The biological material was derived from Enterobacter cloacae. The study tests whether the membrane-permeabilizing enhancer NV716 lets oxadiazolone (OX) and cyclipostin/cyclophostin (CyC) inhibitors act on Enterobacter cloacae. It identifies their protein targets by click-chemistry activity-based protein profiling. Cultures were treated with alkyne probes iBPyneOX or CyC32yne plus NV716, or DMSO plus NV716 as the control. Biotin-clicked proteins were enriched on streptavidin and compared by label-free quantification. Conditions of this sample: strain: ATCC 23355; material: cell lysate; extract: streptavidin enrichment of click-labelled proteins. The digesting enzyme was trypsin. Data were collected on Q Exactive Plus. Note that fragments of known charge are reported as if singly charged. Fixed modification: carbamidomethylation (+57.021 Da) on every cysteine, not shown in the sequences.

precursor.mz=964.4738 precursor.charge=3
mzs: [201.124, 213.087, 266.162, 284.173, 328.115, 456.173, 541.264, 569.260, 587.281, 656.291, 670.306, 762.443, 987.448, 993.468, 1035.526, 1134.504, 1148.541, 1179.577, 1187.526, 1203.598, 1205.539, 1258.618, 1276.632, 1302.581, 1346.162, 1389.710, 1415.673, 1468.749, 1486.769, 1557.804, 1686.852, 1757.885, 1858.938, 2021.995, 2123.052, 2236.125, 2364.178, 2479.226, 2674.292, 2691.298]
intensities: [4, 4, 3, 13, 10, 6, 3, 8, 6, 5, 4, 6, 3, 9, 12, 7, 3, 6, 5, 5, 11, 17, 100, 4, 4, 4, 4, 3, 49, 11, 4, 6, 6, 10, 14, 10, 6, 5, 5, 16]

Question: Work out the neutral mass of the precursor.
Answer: Neutral mass = 3 × (m/z − 1.00728) = 2890.400 Da.

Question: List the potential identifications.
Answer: ISPDDGALTYTAEAPLPGSPTHISTDHK
Certainty: 99%

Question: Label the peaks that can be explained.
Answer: 201.124 [b2+]; 213.087 [int. PD]; 266.162 [y2-H2O+]; 284.173 [y2+]; 328.115 [int. PDD]; 456.173 [int. PDDGA]; 569.260 [int. PDDGAL]; 587.281 [y5+]; 656.291 [b7+]; 1035.526 [y9+]; 1179.577 [y11+]; 1258.618 [y12-H2O+]; 1276.632 [y12+]; 1346.162 [y26++]; 1389.710 [y13+]; 1468.749 [y14-H2O+]; 1486.769 [y14+]; 1557.804 [y15+]; 1686.852 [y16+]; 1757.885 [y17+]; 1858.938 [y18+]; 2021.995 [y19+]; 2123.052 [y20+]; 2236.125 [y21+]; 2364.178 [y23+]; 2479.226 [y24+]; 2674.292 [y26-NH3+]; 2691.298 [y26+]

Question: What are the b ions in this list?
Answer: b2 and b7.

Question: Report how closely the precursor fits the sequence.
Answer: The mass error is +0.4 ppm, as the calculated m/z is 964.4734.